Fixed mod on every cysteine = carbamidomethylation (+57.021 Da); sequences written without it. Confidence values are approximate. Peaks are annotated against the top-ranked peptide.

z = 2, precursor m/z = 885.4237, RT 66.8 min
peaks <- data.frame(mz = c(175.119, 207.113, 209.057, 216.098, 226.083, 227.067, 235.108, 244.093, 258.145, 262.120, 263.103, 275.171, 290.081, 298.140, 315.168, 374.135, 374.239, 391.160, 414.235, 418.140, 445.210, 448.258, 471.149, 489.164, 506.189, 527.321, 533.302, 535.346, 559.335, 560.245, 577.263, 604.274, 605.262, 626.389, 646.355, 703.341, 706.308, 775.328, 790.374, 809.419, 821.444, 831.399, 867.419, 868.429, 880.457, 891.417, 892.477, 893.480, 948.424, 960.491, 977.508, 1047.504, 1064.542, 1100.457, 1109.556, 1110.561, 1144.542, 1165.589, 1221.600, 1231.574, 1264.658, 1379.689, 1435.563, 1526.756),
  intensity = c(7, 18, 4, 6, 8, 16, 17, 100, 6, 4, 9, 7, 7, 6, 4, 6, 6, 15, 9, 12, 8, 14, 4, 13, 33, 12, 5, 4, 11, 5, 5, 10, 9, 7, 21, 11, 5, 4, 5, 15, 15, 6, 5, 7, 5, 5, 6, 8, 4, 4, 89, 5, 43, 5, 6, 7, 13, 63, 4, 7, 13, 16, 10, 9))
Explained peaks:
275.171,y2
374.239,y3
646.355,y6
809.419,y7
880.457,y8
977.508,y9
1064.542,y10
1165.589,y11
1264.658,y12
1379.689,y13
1526.756,y14
244.093,b2
391.160,b3
506.189,b4
605.262,b5
706.308,b6
258.145,y2-NH3
960.491,y9-NH3
226.083,b2-H2O
227.067,b2-NH3
374.135,b3-NH3
489.164,b4-NH3
775.328,b7-H2O
216.098,a2
577.263,a5
207.113,internal-AY-CO
235.108,internal-AY
263.103,internal-FD
604.274,internal-PAYSGQ
Candidate sequences:
- DQFDVTSPAYSGQVQK, 99%
Modified residues: none; Elemental formula: C77H116N20O28; Monoisotopic mass: 1768.8268 Da; Precursor mass error: +3.4 ppm; Explained intensity: 70%; Cleavages seen: 11 of 15; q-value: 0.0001; Protein: Fatty acid synthase (A0A8R2R2F9)

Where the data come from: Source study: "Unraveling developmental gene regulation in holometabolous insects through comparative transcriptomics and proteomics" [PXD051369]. This sample is of Bombyx mori origin. Recorded for this sample: material: whole animal; time: pupa, day 3 post-pupation; stage: pupa. The peptides come from proteins digested with trypsin. The mass spectrometer used was Orbitrap Exploris 480, with HCD as the fragmentation method.